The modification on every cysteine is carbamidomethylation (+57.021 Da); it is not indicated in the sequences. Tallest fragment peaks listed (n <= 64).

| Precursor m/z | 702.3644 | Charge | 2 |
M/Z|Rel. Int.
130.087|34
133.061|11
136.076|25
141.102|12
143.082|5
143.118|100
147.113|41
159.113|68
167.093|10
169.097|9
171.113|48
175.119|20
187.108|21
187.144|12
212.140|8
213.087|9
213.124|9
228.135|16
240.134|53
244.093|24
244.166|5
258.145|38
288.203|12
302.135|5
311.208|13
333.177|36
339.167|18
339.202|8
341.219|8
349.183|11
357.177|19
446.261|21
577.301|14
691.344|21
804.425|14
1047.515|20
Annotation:
y1 +K 147.113
y3 +GE 333.177
y4 +L 446.261
y5 +M 577.301
y6 +N 691.344
y7 +L 804.425
y9 +DQ 1047.515
b2 +GL 171.113
b3 +S 258.145
y1-NH3 130.087
b3-H2O 240.134
b4-H2O 339.202
a2 143.118
internal SV-CO 159.113
internal SV-H2O 169.097
internal SV 187.108
internal LN 228.135
internal DQ 244.093
internal SVD 302.135
internal DQL 357.177
First choice: GLSVDQLNMLGEK (confidence 99%)
Theoretical neutral mass: 1402.7126 Da; Precursor mass error: +1.2 ppm; Backbone bonds with an ion: 9 of 12; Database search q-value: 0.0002; Precursor neutral mass: 1402.714 Da; Residues the ladder does not order: G1-L2, D5-Q6, G11-E12

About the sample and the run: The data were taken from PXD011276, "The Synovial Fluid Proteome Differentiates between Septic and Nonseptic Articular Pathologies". Material from Equus caballus was analysed. Conditions of this sample: material: synovial fluid; health: healthy; collection: post mortem, abattoir; extract: ProteoMiner low-abundance protein enrichment, on-bead tryptic digest. The digesting enzyme was trypsin. Analysis was carried out on Q Exactive.